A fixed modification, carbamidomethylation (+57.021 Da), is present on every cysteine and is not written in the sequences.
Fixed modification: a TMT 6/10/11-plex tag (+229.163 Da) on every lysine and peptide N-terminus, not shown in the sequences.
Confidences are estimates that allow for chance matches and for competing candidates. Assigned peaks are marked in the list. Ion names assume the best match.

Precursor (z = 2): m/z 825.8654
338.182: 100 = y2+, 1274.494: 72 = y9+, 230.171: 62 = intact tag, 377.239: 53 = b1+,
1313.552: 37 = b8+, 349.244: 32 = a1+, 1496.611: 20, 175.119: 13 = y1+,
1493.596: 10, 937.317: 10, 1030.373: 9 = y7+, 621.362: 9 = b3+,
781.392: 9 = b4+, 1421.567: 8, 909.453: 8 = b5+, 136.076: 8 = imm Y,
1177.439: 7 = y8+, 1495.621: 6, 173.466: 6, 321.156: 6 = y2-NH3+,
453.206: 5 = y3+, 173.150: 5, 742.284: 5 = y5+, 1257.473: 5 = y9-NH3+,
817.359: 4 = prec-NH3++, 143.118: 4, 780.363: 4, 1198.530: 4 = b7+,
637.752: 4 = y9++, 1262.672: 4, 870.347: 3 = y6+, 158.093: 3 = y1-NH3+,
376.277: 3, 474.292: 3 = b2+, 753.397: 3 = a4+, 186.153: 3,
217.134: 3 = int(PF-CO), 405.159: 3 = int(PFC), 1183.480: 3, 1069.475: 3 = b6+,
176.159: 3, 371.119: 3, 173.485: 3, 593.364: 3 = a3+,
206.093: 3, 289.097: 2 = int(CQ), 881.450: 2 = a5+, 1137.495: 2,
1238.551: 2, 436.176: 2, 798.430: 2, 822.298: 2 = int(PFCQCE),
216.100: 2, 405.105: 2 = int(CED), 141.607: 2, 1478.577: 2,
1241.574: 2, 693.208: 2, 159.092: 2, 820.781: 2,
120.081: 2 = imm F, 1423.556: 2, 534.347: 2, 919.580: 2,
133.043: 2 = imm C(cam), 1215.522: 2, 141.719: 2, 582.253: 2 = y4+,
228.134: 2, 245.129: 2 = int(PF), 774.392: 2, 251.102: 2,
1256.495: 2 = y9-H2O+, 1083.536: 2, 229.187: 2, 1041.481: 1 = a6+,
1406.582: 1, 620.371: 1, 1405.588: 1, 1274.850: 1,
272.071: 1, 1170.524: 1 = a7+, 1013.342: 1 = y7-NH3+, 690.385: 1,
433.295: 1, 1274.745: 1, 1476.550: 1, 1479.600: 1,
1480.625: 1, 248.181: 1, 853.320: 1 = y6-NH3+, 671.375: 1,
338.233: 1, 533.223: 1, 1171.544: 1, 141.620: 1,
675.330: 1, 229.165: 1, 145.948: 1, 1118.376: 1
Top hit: FPFCQCEDYR
Estimated confidence: 0.99
Molecular formula: C70[13C]4H104N17[15N]O21S2 | Calculated monoisotopic mass: 1649.7169 Da | Mass error: -0.4 ppm | Matched intensity: 75% | Bond coverage: 9 of 9 | Source protein: Pherophorin domain-containing protein (CHLRE_09g409901v5, A0A2K3DFJ2) | Position in protein: 64-73

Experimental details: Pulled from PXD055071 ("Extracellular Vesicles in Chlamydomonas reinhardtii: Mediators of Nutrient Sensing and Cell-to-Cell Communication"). Source organism: Chlamydomonas reinhardtii. Recorded for this sample: material: extracellular vesicles from culture medium. The proteins underwent trypsin digestion. Spectra from Orbitrap Fusion, fragmentation method HCD.